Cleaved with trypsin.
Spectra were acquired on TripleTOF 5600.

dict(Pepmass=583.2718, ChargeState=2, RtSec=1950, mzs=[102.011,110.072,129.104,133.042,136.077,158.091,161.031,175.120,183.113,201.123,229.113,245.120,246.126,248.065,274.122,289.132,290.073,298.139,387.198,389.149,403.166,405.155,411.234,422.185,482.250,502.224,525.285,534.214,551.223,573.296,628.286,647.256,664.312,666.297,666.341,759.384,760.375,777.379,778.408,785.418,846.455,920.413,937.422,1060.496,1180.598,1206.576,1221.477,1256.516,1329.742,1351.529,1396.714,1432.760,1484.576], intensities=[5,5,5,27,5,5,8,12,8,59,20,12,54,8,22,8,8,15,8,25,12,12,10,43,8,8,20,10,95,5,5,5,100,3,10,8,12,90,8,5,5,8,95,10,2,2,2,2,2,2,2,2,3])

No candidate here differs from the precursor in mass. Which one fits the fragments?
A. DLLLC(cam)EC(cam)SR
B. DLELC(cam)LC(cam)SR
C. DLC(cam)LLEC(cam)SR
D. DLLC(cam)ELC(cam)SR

C

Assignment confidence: high, 99%
Fragment matches:
y1 +R	175.120
y3 +C(cam)S	422.185
y4 +E	551.223
y5 +L	664.312
y6 +L	777.379
y7 +C(cam)	937.422
b3 +DLC(cam)	389.149
b4 +L	502.224
y1-NH3	158.091
y2-NH3	245.120
y3-NH3	405.155
y6-H2O	759.384
y6-NH3	760.375
y7-NH3	920.413
a2	201.123
LC(cam)-CO internal	246.126
LC(cam) internal	274.122
LEC(cam) internal	403.166
C(cam) immonium	133.042